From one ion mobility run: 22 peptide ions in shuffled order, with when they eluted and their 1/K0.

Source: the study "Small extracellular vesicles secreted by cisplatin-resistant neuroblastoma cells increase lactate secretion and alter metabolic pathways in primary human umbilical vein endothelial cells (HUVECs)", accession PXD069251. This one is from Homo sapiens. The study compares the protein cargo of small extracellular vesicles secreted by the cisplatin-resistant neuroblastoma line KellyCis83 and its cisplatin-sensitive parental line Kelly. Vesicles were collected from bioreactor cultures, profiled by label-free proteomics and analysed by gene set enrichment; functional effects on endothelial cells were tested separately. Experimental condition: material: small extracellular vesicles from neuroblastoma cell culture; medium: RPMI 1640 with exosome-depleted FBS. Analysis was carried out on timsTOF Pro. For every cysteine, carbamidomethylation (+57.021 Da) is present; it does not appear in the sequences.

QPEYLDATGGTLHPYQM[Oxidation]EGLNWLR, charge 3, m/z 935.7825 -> 1/K0 1.005, RT 42.4 min
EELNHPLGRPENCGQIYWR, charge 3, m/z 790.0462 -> 1/K0 0.917, RT 25.3 min
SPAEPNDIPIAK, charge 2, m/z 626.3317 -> 1/K0 0.915, RT 22.4 min
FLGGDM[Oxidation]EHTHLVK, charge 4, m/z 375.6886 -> 1/K0 0.731, RT 15.9 min
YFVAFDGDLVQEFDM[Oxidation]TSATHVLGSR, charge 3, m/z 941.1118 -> 1/K0 1.079, RT 51.8 min
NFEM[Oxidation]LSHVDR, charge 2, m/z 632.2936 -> 1/K0 0.943, RT 17.4 min
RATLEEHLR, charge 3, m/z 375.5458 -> 1/K0 0.724, RT 10.2 min
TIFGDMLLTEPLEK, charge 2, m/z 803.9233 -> 1/K0 1.042, RT 50.5 min
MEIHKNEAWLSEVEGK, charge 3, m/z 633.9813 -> 1/K0 0.857, RT 26.7 min
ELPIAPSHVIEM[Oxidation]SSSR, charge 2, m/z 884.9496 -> 1/K0 1.118, RT 27.4 min
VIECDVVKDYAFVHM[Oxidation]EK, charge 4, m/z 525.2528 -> 1/K0 0.818, RT 28.8 min
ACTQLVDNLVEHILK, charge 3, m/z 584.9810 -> 1/K0 0.869, RT 48.8 min
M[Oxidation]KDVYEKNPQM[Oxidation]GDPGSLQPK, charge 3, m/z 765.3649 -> 1/K0 0.903, RT 13.7 min
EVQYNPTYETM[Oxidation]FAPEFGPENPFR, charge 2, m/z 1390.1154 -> 1/K0 1.345, RT 47.0 min
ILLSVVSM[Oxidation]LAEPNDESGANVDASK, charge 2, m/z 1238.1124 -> 1/K0 1.293, RT 45.4 min
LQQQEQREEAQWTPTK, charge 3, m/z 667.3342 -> 1/K0 0.861, RT 16.0 min
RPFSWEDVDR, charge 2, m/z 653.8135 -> 1/K0 0.933, RT 25.1 min
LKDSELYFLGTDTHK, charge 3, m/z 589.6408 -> 1/K0 0.871, RT 28.0 min
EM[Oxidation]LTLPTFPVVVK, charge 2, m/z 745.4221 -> 1/K0 1.030, RT 48.4 min
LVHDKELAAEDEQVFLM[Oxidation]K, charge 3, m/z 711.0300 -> 1/K0 0.975, RT 27.2 min
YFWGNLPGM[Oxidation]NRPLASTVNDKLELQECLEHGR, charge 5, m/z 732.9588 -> 1/K0 0.973, RT 39.8 min
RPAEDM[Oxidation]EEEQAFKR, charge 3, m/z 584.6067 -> 1/K0 0.855, RT 10.8 min